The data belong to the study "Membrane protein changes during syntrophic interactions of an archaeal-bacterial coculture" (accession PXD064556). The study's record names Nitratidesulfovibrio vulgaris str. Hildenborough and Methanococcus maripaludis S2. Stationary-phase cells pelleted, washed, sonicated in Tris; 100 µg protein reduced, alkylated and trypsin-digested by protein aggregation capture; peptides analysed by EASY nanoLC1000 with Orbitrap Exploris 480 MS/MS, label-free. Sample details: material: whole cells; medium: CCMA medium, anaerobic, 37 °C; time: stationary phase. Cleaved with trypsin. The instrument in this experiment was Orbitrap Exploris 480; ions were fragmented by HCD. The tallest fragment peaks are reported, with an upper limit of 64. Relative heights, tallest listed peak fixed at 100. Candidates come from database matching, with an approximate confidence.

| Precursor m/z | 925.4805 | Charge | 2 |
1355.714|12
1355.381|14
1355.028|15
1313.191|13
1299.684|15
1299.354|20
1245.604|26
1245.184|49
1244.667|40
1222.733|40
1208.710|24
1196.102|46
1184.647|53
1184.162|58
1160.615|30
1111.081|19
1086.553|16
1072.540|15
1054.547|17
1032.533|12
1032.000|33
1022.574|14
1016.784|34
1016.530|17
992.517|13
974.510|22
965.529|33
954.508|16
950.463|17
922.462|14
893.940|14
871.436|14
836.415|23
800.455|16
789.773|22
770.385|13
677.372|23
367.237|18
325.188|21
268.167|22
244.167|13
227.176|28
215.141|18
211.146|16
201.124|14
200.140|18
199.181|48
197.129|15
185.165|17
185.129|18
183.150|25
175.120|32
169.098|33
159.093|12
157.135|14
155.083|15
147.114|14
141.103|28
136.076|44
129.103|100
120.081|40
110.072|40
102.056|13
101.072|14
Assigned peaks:
  147.114 y(1)
  185.129 b(2)
  1032.533 b(9)
  129.103 y(1)-H2O
  157.135 a(2)
  101.072 imm Q
  102.056 imm E
  136.076 imm Y
Interpretation: IAYVLEEVDAEMQVLK, 55%; else DSITVGERLGGGMSTLTR, 10%
Measured neutral mass: 1848.946 Da